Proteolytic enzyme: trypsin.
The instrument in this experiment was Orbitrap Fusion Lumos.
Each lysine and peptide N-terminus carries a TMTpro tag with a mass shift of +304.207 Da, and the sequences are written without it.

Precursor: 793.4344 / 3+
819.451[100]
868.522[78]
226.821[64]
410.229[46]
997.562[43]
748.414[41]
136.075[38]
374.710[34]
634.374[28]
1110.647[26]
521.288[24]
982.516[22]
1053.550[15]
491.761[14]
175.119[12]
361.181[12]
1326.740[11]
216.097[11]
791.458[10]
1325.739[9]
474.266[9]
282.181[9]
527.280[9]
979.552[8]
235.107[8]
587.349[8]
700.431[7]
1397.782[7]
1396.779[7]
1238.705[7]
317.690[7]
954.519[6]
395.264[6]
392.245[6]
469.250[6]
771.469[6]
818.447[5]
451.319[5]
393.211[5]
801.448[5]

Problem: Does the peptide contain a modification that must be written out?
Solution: The answer is no.

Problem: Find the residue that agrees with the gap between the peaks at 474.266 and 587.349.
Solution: Subtraction gives 113.083, which matches the residue mass of leucine or isoleucine (L/I) (113.084).

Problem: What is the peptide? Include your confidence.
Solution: SELNAYASQIEPALLIADR
P(correct): 0.99
Could also be: none found

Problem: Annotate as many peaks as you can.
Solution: 136.075: Y immonium | 175.119: y1 | 216.097: int. SQ | 235.107: int. AY | 282.181: int. PAL | 361.181: y3 | 392.245: b1 | 395.264: int. PALL | 474.266: y4 | 521.288: b2 | 587.349: y5 | 634.374: b3 | 700.431: y6 | 748.414: b4 | 771.469: y7 | 791.458: a5 | 819.451: b5 | 868.522: y8 | 954.519: a6 | 979.552: y9-H2O | 982.516: b6 | 997.562: y9 | 1053.550: b7 | 1110.647: y10 | 1238.705: y11 | 1325.739: y12 | 1326.740: y12 isotope | 1396.779: y13 | 1397.782: y13 isotope